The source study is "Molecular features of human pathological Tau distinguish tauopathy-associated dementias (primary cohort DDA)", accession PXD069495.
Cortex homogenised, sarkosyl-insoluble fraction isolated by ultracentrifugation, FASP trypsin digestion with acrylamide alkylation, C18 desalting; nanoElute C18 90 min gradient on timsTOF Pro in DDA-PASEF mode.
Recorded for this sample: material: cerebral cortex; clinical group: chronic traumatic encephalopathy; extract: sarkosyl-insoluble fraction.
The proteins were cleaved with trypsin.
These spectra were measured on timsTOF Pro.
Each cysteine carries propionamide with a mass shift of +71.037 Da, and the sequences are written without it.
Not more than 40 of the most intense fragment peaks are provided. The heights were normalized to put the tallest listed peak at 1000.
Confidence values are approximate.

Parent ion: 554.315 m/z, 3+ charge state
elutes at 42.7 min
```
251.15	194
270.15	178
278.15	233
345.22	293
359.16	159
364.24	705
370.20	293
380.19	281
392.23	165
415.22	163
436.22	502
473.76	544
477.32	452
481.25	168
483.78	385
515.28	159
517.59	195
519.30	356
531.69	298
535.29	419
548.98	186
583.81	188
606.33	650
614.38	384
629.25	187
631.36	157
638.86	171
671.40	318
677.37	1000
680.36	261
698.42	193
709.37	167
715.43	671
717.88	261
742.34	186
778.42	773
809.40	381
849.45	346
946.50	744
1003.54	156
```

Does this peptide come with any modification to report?
Nope.

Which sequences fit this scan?
IIHLHTPATAAVSAMK
How sure: 99%
Next best: nothing close

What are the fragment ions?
{"y2": 278.15, "y4": 436.22, "y5": 535.29, "y6": 606.33, "y7": 677.37, "y8": 778.42, "y9": 849.45, "y10": 946.50, "y10(2+)": 473.76, "y14(2+)": 717.88, "b3": 364.24, "b4": 477.32, "b5": 614.38, "b6": 715.43, "y11-H2O(2+)": 515.28, "y12-H2O(2+)": 583.81, "y14-NH3(2+)": 709.37, "b9-H2O(2+)": 483.78, "b10-H2O(2+)": 519.30, "int(IH)": 251.15, "int(TPA)": 270.15}